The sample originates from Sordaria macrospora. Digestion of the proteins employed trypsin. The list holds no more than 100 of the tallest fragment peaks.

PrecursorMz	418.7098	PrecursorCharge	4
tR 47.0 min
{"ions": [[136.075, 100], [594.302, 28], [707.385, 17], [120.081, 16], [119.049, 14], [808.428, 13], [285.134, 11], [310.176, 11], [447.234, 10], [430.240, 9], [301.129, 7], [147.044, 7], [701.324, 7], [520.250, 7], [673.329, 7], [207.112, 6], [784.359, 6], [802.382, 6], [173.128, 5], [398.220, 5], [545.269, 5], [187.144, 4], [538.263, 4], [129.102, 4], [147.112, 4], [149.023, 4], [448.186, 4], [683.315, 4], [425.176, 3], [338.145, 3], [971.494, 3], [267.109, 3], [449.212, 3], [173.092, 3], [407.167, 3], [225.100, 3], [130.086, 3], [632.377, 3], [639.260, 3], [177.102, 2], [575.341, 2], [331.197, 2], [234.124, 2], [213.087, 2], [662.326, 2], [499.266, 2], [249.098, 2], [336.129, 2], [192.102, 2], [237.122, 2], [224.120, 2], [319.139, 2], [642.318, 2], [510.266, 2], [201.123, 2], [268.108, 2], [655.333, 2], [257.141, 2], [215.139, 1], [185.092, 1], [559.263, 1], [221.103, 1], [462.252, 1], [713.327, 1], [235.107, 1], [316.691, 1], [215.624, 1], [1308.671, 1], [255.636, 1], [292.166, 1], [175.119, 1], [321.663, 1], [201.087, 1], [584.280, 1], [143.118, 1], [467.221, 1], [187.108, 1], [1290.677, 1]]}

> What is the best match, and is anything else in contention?
YAEHSLYTLFHYK
Confidence: 99%

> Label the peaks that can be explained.
  120.081 imm(F)
  129.102 y1-H2O
  130.086 y1-NH3
  136.075 imm(Y)
  147.112 y1
  173.092 internal AE-CO
  173.128 internal SL-CO
  187.144 internal TL-CO
  201.087 internal AE
  201.123 internal SL
  207.112 a2
  215.139 internal TL
  224.120 y3 2+
  235.107 b2
  249.098 internal EH-H2O
  257.141 internal FH-CO
  267.109 internal EH
  285.134 internal FH
  292.166 y2-H2O
  301.129 internal HY
  310.176 y2
  338.145 internal AEH
  398.220 internal LFH
  425.176 internal AEHS
  447.234 y3
  467.221 internal EHSL
  499.266 internal TLFH
  594.302 y4
  673.329 a6
  683.315 b6-H2O
  701.324 b6
  707.385 y5
  808.428 y6
  971.494 y7
  1308.671 y10

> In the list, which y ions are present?
y1, y2, y3, y4, y5, y6, y7 and y10.

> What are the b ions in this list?
b2 and b6.

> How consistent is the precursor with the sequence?
Error in ppm: +0.5 (calculated m/z 418.7096).

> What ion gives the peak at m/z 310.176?
The annotation at m/z 310.176 is y2, which stands for the last 2 residues (YK), charge 1+.